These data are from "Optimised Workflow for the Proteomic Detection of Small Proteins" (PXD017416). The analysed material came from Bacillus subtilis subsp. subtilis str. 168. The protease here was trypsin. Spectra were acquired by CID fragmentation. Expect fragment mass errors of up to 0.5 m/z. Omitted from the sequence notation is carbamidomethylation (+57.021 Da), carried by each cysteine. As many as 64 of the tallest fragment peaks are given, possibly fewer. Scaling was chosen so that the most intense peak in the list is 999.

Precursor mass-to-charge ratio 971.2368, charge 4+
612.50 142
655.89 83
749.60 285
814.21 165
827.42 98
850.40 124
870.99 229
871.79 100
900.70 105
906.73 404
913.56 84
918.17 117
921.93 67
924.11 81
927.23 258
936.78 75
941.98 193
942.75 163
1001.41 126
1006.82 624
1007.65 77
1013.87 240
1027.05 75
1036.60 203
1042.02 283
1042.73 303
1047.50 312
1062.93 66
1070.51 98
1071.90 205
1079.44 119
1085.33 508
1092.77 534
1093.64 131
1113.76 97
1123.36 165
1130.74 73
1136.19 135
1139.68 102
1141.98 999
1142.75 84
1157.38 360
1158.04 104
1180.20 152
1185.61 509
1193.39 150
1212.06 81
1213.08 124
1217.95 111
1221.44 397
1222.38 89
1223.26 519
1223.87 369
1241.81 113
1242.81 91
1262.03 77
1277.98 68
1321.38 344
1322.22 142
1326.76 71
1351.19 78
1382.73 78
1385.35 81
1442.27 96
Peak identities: 749.60 y12++, 870.99 y14++, 906.73 y15++, 941.98 y16++, 1006.82 y17++, 1042.02 y18++, 1092.77 y19++, 1157.38 y20++, 1221.44 y21++, 1277.98 y22++, 1321.38 y23++, 1385.35 y24++, 924.11 y24+++, 1047.50 y27+++, 1185.61 y31+++, 1223.26 y32+++, 1113.76 b10, 900.70 b16++, 1071.90 b20++, 1193.39 b22++, 1382.73 y11-H2O, 827.42 b8-NH3, 927.23 b17-H2O++, 1027.05 b19-H2O++, 1241.81 b23++ or b11
Assignment: SQLMGIITRLQSLQETAEAANEPMQRYFEVNGEK - 99%
PTMs: none | Elemental formula: C166H269N47O56S2 | Error: +2.4 ppm | Intensity explained: 51% | Cleavages seen: 15 of 33 | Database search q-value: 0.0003 | From protein: Uncharacterized protein YkuJ (ykuJ, O34588) | Position in protein: 2-35 | Residues the ladder does not order: S1-Q2, M4-I7, T8-L10, N21-E22, P23-K34